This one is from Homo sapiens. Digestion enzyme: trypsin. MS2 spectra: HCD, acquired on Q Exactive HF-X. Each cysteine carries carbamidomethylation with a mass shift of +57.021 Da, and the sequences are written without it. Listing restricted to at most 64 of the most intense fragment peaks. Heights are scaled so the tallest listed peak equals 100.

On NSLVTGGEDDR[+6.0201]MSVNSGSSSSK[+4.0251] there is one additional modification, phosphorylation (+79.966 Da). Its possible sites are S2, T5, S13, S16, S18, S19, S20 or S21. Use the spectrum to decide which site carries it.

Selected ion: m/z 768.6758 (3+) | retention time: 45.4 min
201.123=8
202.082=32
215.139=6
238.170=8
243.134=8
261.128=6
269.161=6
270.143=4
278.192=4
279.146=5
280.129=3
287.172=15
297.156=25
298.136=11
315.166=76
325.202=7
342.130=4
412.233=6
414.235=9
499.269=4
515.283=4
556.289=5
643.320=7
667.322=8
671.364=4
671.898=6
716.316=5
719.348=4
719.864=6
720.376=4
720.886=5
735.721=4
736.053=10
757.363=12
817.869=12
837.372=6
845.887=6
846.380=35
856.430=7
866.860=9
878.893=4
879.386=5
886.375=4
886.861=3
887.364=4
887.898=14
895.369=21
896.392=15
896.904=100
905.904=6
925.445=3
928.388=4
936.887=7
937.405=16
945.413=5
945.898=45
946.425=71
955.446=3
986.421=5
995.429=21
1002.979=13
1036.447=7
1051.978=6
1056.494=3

Placement on S13 fits y7 at 643.320, y8 at 757.363 and y9 at 856.430; placement on S16 does not. Supporting ion data: y7 at 643.320, y8 at 757.363 and y9 at 856.430. Fit: S13, not S18. Judged by y7 at 643.320, y8 at 757.363 and y9 at 856.430, the fit is to S13 and not to S19. The site is S13: NSLVTGGEDDR[+6.0201]MS[+79.9663]VNSGSSSSK[+4.0251].

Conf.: confident, 99%
Fragment assignments:
* 201.123 = int(SL)
* 202.082 = b2
* 238.170 = y2
* 287.172 = a3
* 297.156 = b3-H2O
* 298.136 = b3-NH3
* 315.166 = b3
* 325.202 = y3
* 412.233 = y4
* 414.235 = b4
* 499.269 = y5
* 515.283 = b5
* 556.289 = y6
* 643.320 = y7
* 667.322 = y13-H3PO4(2+)
* 716.316 = y13(2+)
* 757.363 = y8
* 817.869 = y16-H3PO4(2+)
* 846.380 = y17-H3PO4(2+)
* 856.430 = y9
* 866.860 = y16(2+)
* 886.861 = y17-NH3(2+)
* 887.364 = y17-NH3(2+) isotope
* 895.369 = y17(2+)
* 896.904 = y18-H3PO4(2+)
* 925.445 = y10-H3PO4
* 936.887 = y18-H2O(2+)
* 945.898 = y18(2+)
* 986.421 = y19-H2O(2+)
* 995.429 = y19(2+)
* 1002.979 = y20-H3PO4(2+)
* 1051.978 = y20(2+)
* 1056.494 = y11-H3PO4